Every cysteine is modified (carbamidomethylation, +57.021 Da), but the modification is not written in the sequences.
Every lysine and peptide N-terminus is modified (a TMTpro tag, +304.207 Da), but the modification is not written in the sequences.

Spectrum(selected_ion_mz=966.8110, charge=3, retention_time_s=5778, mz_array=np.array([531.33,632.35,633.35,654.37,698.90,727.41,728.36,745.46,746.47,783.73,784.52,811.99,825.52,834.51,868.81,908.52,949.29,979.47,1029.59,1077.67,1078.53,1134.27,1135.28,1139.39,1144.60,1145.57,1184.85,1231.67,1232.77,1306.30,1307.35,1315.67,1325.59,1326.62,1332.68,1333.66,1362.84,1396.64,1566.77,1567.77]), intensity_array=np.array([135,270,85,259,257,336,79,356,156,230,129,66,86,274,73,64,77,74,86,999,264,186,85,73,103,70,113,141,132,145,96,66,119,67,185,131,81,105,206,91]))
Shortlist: {"LN(deam)EDMACSVAGITSDANVLTNELR": "90%"}
Mods: deamidation on N2; Calculated monoisotopic mass: 2897.4071 Da; Intensity explained: 80%; From protein: Proteasome subunit alpha type-4 (PSMA4, P25789); Protein positions: 68-91; Observed mass: 2897.411 Da; Residues whose order the peaks leave open: L1-M5, S8-V9, G11-I12, A16-V18, N21-E22
Annotated peaks: 531.33 = y4; 632.35 = y5; 633.35 = y5 isotope; 698.90 = b10++; 727.41 = y6-H2O or b11++; 745.46 = y6; 746.47 = y6 isotope; 825.52 = b13-H2O++; 834.51 = b13++; 868.81 = b14-H2O++; 908.52 = b5; 979.47 = b6; 1029.59 = y9; 1077.67 = b18++; 1134.27 = b19++; 1139.39 = b7; 1144.60 = y10; 1145.57 = y10 isotope; 1184.85 = b20++; 1231.67 = y11; 1232.77 = y11 isotope; 1306.30 = b22++; 1315.67 = y12-NH3; 1325.59 = b9; 1326.62 = b9 isotope; 1332.68 = y12; 1333.66 = y12 isotope; 1362.84 = b23++; 1396.64 = b10; 1566.77 = b12; 1567.77 = b12 isotope

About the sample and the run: The sample was prepared from Homo sapiens. Sample conditions: material: retina (macular punch inferior to fovea); mixed in multiplex: post-mortem interval 12 h and 18 h, 7 donors; fraction: high pH fraction 22% acetonitrile. Digest: trypsin. The fragmentation method was CID, and the measurements were made on Orbitrap Eclipse. Fragment tolerance: 0.5 m/z.